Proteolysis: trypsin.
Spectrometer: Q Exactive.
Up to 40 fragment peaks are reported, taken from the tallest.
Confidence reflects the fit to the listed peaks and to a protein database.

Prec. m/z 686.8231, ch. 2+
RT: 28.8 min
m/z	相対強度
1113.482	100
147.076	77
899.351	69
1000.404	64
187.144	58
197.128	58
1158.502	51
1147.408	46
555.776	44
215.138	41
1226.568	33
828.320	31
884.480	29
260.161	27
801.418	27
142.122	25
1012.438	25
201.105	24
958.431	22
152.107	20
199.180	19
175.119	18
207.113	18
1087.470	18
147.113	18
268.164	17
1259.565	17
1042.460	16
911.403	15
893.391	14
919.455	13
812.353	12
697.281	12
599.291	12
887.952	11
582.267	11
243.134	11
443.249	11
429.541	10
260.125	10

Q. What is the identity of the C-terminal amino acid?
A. Glutamine, written Q.

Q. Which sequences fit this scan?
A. LTAEETEHMALQ (confidence 99%)

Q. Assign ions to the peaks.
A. {"147.08": "y1", "187.14": "a2", "197.13": "b2-H2O", "215.14": "b2", "243.13": "y2-NH3", "260.16": "y2", "268.16": "b3-H2O", "582.27": "y5-NH3", "599.29": "y5", "812.35": "y7-NH3", "893.39": "b8-H2O", "911.40": "b8", "958.43": "y8", "1042.46": "b9", "1087.47": "y9", "1113.48": "b10", "1158.50": "y10", "1226.57": "b11", "1259.57": "y11"}

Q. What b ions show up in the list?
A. b2, b8, b9, b10 and b11.